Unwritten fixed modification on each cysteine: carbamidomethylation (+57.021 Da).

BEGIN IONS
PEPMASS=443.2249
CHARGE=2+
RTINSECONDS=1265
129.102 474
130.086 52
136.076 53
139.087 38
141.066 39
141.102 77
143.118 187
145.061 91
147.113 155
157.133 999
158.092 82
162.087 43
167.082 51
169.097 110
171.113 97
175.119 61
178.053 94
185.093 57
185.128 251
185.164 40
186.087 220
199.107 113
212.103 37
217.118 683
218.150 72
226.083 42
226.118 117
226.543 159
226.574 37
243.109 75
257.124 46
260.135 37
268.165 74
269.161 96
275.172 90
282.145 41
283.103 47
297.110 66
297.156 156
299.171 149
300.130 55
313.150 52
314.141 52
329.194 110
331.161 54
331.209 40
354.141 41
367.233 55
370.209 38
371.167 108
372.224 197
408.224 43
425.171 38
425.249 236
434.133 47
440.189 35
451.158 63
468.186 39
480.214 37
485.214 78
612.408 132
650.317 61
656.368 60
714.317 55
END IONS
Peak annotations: 157.133 [a(2)], 185.128 [b(2)], 199.107 [y(2)-18], 217.118 [y(2)], 243.109 [int. NAG], 257.124 [int. AGQ], 282.145 [b(3)-17], 299.171 [b(3)], 300.130 [int. GQN], 313.150 [y(3)-18], 331.161 [y(3)], 370.209 [b(4)], 371.167 [int. NAGQ]
Assignment: AINAGQNPT [high, 98%]
PTMs: none
Mass error: +0.1 ppm
Matched intensity: 37%
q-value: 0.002

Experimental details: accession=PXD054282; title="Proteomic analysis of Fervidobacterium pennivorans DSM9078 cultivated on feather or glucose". Material from Fervidobacterium pennivorans DSM 9078 was analysed. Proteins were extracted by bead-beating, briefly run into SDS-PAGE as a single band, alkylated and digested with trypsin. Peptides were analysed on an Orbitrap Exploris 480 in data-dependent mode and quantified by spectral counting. Recorded for this sample: strain: DSM 9078; genome: CP003260. The enzyme used for digestion was trypsin. Instrument used: Orbitrap Exploris 480.